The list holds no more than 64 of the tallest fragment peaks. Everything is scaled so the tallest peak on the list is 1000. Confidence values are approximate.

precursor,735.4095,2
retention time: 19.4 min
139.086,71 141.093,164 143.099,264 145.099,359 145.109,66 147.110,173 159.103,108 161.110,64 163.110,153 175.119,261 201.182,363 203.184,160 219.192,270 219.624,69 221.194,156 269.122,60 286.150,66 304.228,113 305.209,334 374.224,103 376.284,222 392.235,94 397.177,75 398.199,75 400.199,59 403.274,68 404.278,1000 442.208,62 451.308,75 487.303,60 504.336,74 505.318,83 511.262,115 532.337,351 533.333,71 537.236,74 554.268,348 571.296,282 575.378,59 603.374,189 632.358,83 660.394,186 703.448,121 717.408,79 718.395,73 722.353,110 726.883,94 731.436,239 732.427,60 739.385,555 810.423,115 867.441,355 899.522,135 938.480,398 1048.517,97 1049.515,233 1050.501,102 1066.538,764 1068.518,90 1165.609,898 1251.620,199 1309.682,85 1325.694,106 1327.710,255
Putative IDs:
  [iTRAQ8plex]-VQAGAPAPGNQR	99%
PTMs: an iTRAQ 8-plex tag on the N-terminus; Formula: C55[13C]7H104N21[15N]O19; Theoretical neutral mass: 1468.8053 Da; Matched intensity: 49%; Cleavages seen: 7 of 11; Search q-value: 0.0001; Source protein: Putative cysteine proteinase (C7M84_013855, A0A3R7QHX6); Protein positions: 402-413; Protein's organism: Penaeus vannamei; Termini: one end was not made by the enzyme; Residues whose order the peaks leave open: P6-A7, P8-Q11
Labelled peaks:
175.119: y1
269.122: PGN internal
286.150: y2-NH3
376.284: a1
400.199: y3-NH3
404.278: b1
532.337: b2
554.268: y5-NH3
571.296: y5
575.378: a3
603.374: b3
660.394: b4
722.353: y7-NH3
731.436: b5
739.385: y7
810.423: y8
867.441: y9
899.522: b7
938.480: y10
1049.515: y11-NH3
1066.538: y11

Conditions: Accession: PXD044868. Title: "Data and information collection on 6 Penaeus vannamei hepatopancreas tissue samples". The sample under study is from Penaeus vannamei. The sample: material: hepatopancreas; treatment: white spot syndrome virus infection; time: 12 h post infection. Protease for the digest: trypsin. Instrument = Q Exactive HF.